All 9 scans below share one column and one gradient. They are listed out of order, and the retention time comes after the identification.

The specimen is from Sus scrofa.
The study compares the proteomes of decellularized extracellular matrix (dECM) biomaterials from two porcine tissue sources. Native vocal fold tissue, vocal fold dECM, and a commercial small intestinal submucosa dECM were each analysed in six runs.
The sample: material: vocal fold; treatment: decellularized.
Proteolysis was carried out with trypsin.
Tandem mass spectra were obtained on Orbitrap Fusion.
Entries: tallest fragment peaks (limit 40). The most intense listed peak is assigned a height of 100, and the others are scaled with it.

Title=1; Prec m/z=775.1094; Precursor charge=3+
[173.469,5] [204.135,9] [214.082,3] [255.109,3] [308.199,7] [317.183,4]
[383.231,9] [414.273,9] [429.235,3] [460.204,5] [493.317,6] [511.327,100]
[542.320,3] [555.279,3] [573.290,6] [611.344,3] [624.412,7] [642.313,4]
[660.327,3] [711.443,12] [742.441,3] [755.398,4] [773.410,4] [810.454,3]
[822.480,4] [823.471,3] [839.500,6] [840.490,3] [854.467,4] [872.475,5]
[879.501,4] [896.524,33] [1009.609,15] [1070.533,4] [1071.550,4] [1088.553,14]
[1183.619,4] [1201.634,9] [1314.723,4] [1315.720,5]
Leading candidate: SSGLDLSLVTDLLLGQSLPPLGK
Match confidence: very strong, 99%
Fragment assignments:
204.14,y2
214.08,b3-H2O
308.20,internal-LPP
414.27,y4
429.24,internal-LDLS
460.20,b5
511.33,y5
555.28,b6-H2O
573.29,b6
624.41,y6
642.31,b7-H2O
660.33,b7
711.44,y7
755.40,b8-H2O
773.41,b8
822.48,y8-NH3
839.50,y8
854.47,b9-H2O
872.48,b9
879.50,y9-NH3
896.52,y9
1009.61,y10
1070.53,b11-H2O
1088.55,b11
1183.62,b12-H2O
1201.63,b12
1314.72,b13
1315.72,b13 iso1
Eluted at 161.2 min

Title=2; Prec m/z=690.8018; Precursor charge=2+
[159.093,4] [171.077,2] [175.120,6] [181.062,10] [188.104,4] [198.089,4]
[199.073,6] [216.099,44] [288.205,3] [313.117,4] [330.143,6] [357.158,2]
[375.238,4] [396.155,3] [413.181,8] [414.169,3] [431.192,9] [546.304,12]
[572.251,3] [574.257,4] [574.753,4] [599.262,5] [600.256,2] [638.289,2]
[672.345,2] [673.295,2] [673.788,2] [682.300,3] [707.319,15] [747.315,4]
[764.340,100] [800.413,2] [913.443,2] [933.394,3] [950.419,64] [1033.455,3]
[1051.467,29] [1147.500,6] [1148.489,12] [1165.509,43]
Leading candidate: SQNTWGC[+58.0055]GNSLR
Match confidence: very strong, 99%
Fragment assignments:
159.09,W immonium
175.12,y1
188.10,a2
198.09,b2-H2O
199.07,b2-NH3
216.10,b2
288.21,y2
313.12,b3-NH3
330.14,b3
375.24,y3
413.18,b4-H2O
414.17,b4-NH3
431.19,b4
546.30,y5
574.26,y10-H2O²⁺
574.75,y10-NH3²⁺
599.26,b5-H2O
638.29,y11-H2O²⁺
682.30,p-NH3²⁺
707.32,y6
747.32,y7-NH3
764.34,y7
933.39,y8-NH3
950.42,y8
1033.46,y9-H2O
1051.47,y9
1147.50,y10-H2O
1148.49,y10-NH3
1165.51,y10
Eluted at 32.9 min

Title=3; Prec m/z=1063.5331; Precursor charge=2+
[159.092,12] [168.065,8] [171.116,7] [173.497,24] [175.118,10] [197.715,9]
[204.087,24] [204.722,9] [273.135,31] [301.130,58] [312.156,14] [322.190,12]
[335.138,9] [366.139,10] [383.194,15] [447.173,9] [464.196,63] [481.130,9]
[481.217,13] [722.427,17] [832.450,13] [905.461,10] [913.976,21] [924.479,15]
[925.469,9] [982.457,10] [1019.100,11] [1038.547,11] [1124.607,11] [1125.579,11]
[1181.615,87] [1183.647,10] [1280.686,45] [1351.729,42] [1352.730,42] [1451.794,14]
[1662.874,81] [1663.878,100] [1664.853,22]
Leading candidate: NWYPDVAVGSLSDSVTIFR
Match confidence: very strong, 99%
Fragment assignments:
159.09,W immonium
175.12,y1
273.14,a2
301.13,b2
312.16,internal-PDV
322.19,y2
383.19,internal-PDVA
447.17,b3-NH3
464.20,b3
722.43,y6
924.48,y8
1124.61,y10
1181.62,y11
1280.69,y12
1351.73,y13
1352.73,y13 iso1
1662.87,y16
1663.88,y16 iso1
Eluted at 119.6 min

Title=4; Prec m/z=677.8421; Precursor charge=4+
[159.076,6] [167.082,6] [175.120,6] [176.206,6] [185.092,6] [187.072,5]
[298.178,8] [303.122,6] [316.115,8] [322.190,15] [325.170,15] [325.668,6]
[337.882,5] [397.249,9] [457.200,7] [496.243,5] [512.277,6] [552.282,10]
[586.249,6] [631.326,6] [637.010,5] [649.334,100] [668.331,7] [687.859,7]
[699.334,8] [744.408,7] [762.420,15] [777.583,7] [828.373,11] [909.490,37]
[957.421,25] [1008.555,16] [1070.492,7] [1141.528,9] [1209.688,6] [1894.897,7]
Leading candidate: AADQAELEEIAFDPSLVFIPTEFR
Match confidence: very strong, 99%
Fragment assignments:
159.08,internal-AD-CO
167.08,internal-PS-H2O
175.12,y1
185.09,internal-PS
187.07,internal-AD
298.18,internal-PSL
322.19,y2
325.17,y5²⁺
397.25,internal-PSLV
457.20,b5
552.28,y4
586.25,b6
631.33,y5-H2O
649.33,y5
699.33,b7
744.41,y6-H2O
762.42,y6
828.37,b8
909.49,y7
957.42,b9
1008.56,y8
1070.49,b10
1141.53,b11
Eluted at 146.3 min

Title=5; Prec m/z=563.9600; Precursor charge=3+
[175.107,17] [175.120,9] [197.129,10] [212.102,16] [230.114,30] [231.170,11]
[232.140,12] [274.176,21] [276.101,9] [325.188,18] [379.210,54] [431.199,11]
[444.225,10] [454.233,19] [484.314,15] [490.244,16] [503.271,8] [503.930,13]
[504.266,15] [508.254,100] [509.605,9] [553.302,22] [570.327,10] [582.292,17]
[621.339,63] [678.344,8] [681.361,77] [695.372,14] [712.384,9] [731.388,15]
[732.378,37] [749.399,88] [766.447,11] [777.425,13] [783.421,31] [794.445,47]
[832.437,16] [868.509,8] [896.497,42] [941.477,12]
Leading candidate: VPNLEQLM[+15.9949]QLEFGR
Match confidence: very strong, 99%
Fragment assignments:
175.12,y1
197.13,b2
212.10,internal-PN
232.14,y2
276.10,internal-M[+15.9949]Q
325.19,internal-PNL
379.21,y3
454.23,internal-PNLE
490.24,y4-H2O
508.25,y4
553.30,b5
582.29,internal-PNLEQ
621.34,y5
681.36,b6
695.37,internal-PNLEQL
731.39,y6-H2O
732.38,y6-NH3
749.40,y6
766.45,a7
777.43,b7-NH3
794.45,b7
832.44,y7-CH4SO
941.48,b8
Eluted at 97.5 min

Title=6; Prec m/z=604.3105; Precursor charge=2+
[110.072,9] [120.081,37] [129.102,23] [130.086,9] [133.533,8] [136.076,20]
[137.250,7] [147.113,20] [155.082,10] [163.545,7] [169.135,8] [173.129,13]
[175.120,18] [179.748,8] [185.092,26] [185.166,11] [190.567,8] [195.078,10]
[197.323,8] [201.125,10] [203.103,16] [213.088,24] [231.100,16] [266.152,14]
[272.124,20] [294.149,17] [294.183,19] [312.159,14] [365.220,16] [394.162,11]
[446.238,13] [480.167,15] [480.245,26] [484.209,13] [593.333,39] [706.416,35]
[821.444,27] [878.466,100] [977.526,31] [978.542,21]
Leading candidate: ETVGDLLDAFK
Match confidence: strong, 90%
Fragment assignments:
120.08,F immonium
129.10,y1-H2O
130.09,y1-NH3
147.11,y1
173.13,internal-TV-CO
201.13,internal-TV
203.10,a2
213.09,b2-H2O
231.10,b2
272.12,internal-VGD
294.18,y2
312.16,b3-H2O
365.22,y3
480.25,y4
484.21,b5-H2O
593.33,y5
706.42,y6
821.44,y7
878.47,y8
977.53,y9
Eluted at 108.0 min

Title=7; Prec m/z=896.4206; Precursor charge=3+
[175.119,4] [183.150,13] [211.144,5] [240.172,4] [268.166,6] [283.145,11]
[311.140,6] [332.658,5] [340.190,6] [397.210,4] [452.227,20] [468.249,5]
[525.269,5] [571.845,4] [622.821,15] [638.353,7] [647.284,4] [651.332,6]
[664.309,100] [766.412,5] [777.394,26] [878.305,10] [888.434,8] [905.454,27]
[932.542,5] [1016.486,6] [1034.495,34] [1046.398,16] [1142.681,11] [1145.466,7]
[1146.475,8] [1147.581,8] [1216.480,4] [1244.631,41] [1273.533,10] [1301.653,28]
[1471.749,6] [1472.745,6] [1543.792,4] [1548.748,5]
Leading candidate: YFYDQC[+58.0055]PAVAGLGPIEQLPDYNR
Match confidence: very strong, 99%
Fragment assignments:
175.12,y1
183.15,internal-PI-CO
211.14,internal-PI
268.17,internal-PAV
283.15,a2
311.14,b2
332.66,y5²⁺
340.19,internal-PIE
397.21,internal-GPIE
452.23,y3
468.25,internal-PIEQ
622.82,y10²⁺
647.28,y5-NH3
651.33,y11²⁺
664.31,y5
777.39,y6
878.31,b6
888.43,y7-NH3
905.45,y7
1016.49,y8-H2O
1034.50,y8
1046.40,b8
1145.47,b9
1146.48,b9 iso1
1147.58,y9
1244.63,y10
1273.53,b11
1301.65,y11
1471.75,y13
1472.75,y13 iso1
Eluted at 112.4 min

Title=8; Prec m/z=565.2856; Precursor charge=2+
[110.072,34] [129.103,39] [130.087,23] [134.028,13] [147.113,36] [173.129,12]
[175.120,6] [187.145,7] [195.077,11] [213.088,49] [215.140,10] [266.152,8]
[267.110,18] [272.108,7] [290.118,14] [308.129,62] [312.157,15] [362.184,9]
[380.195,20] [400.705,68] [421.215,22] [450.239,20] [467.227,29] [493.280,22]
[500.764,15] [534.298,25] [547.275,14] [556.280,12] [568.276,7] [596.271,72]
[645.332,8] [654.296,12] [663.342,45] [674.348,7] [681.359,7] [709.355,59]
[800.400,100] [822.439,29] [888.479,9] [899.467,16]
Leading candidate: [+42.0106]-STVHEILC[+58.0055]K
Match confidence: strong, 90%
Fragment assignments:
110.07,H immonium
129.10,y1-H2O
130.09,y1-NH3
147.11,y1
213.09,b2-H2O
267.11,internal-HE
290.12,y2-H2O
308.13,y2
312.16,b3-H2O
362.18,internal-HEI-H2O
380.20,internal-HEI
400.71,y6²⁺
421.22,y3
450.24,y7²⁺
467.23,b4
493.28,internal-HEIL
500.76,y8²⁺
534.30,y4
556.28,p-H2O²⁺
568.28,a5
596.27,b5
645.33,y5-H2O
663.34,y5
681.36,a6
709.36,b6
800.40,y6
822.44,b7
899.47,y7
Eluted at 47.8 min

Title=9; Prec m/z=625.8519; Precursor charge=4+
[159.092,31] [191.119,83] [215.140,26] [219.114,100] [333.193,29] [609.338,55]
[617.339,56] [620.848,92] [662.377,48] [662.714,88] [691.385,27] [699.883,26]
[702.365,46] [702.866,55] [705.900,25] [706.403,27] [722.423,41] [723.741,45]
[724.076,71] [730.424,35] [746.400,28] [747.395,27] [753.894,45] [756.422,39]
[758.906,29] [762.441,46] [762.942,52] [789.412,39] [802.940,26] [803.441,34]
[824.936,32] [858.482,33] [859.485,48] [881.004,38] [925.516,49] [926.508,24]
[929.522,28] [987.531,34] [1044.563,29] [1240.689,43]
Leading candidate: FALPSPQHVLGLPVGQHIYLSAR
Match confidence: very strong, 99%
Fragment assignments:
191.12,a2
219.11,b2
333.19,y3
609.34,y5
620.85,y11²⁺
662.38,y18³⁺
662.71,y18³⁺ iso1
691.39,y19³⁺
705.90,y13²⁺
706.40,y13²⁺ iso1
722.42,y6
723.74,y20³⁺
724.08,y20³⁺ iso1
762.44,y14²⁺
762.94,y14²⁺ iso1
859.49,y7
987.53,y8
1044.56,y9
1240.69,y11
Eluted at 91.4 min